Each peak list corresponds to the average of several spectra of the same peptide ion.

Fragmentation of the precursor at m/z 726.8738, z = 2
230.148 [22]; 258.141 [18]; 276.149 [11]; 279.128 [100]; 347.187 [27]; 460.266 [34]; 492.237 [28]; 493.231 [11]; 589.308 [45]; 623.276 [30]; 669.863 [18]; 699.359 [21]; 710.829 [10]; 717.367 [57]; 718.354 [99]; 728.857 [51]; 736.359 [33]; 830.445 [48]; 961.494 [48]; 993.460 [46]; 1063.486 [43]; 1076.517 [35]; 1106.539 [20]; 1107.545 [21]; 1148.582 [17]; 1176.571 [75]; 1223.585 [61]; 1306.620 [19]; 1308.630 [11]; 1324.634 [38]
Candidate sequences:
1. KTFDMIQEIAEK - 99%
PTMs: none
Share of listed intensity explained: 69%
Bond coverage: 11 of 11
Order not shown by the fragments: none
What each peak is: 230.148 (b2), 258.141 (y2-18), 276.149 (y2), 347.187 (y3), 460.266 (y4), 492.237 (b4), 589.308 (y5), 623.276 (b5), 699.359 (y6-18), 717.367 (y6), 718.354 (parent-17^2), 736.359 (b6), 830.445 (y7), 961.494 (y8), 993.460 (b8), 1076.517 (y9), 1106.539 (b9), 1107.545 (b9 isotope), 1223.585 (y10), 1306.620 (b11), 1324.634 (y11)

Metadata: Organism: Zea mays. Dissociation method: CID.